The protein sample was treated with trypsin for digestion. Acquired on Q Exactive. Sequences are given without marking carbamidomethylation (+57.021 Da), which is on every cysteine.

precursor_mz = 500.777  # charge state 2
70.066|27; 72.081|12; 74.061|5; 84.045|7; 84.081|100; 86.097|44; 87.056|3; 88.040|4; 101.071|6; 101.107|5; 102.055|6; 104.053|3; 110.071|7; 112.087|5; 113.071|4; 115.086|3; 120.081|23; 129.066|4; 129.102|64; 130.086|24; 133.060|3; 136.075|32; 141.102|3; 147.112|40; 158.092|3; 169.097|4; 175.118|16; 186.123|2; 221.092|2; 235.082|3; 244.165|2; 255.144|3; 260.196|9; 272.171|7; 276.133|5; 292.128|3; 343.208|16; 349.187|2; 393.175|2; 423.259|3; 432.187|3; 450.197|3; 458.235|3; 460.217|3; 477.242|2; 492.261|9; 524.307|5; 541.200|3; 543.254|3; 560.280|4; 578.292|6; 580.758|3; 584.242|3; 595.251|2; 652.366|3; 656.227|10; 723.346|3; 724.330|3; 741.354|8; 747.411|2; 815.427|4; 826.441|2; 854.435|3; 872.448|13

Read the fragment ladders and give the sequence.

The precursor, m/z 500.777 with charge state 2+, has neutral mass 999.539 Da.

y-ion series, C-terminus onward, starting at 19.018 (water plus a proton):
y1 147.112: +128.094 = K
y2 260.196: +113.084 = L/I
y3 423.259: +163.063 = Y
y4 524.307: +101.048 = T
y5 652.366: +128.059 = Q
y6 815.427: +163.061 = Y
y7 872.448: +57.021 = G
Gap from the last y ion to MH+: 128.10 = K

From a start of one proton (1.007), the b ions read from the N-terminal end:
b2 186.123: +185.116 = a gap that could be G + K
b3 349.187: +163.064 = Y
b4 477.242: +128.055 = Q
b5 578.292: +101.050 = T
b6 741.354: +163.062 = Y
b7 854.435: +113.081 = L/I
What remains between the final b ion and the whole peptide (MH+, less water)? 128.10 = K

We match the spectrum to KGYQTYIK, calculated mass 999.539 Da. The mass differences alone cannot distinguish L from I.

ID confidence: secure, 99%
Fragment annotation:
y1	147.11
y2	260.20
y3	423.26
y4	524.31
y5	652.37
y6	815.43
y7	872.45
b2	186.12
b3	349.19
b4	477.24
b5	578.29
b6	741.35
b7	854.44
y1-H2O	129.10
y1-NH3	130.09
b2-NH3	169.10
b4-NH3	460.22
b5-H2O	560.28
b6-H2O	723.35
b6-NH3	724.33
a1	101.11
a7	826.44
p-NH3^2	492.26
YQT internal	393.18
GYQT internal	450.20
immonium T	74.06
immonium Q-NH3	84.05
immonium K-NH3	84.08
immonium L/I	86.10
immonium Q	101.07
immonium Y	136.08